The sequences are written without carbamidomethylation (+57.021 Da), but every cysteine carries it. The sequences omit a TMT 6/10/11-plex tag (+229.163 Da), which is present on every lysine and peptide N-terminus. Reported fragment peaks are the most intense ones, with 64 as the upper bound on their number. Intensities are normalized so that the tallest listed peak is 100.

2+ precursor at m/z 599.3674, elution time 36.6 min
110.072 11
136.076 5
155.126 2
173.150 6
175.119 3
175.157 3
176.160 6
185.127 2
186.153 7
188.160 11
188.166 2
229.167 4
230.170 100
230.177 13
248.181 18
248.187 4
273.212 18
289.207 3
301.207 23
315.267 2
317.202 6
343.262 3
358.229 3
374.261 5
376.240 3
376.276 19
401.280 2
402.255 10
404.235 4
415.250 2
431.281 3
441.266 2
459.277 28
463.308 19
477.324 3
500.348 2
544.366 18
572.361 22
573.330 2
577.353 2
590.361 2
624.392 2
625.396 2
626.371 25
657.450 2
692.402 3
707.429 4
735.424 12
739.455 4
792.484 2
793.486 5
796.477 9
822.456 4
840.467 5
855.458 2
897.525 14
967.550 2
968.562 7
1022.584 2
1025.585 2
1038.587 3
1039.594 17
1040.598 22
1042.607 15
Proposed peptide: ATGIYSK (almost certain)
Elemental formula: C49[13C]8H94N10[15N]2O15; Precursor mass error: +2.7 ppm; Protein match: Carboxypeptidase D (CPD, O75976); Species: Homo sapiens; Neutral mass: 1196.720 Da; Order not fixed by the main ion series: none
What each peak is: 136.076 imm Y; 230.170 tag ion; 273.212 a1; 301.207 b1; 374.261 a2; 376.276 y1; 402.255 b2; 431.281 a3; 441.266 b3-H2O; 459.277 b3; 463.308 y2; 544.366 a4; 572.361 b4; 590.361 prec-H2O++; 626.371 y3; 707.429 a5; 735.424 b5; 739.455 y4; 796.477 y5; 822.456 b6; 897.525 y6

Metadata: Species: Homo sapiens. The sample: run type: fraction series; material: cells; fraction: 6. The protein sample was treated with trypsin for digestion. These are HCD spectra acquired on Q Exactive HF.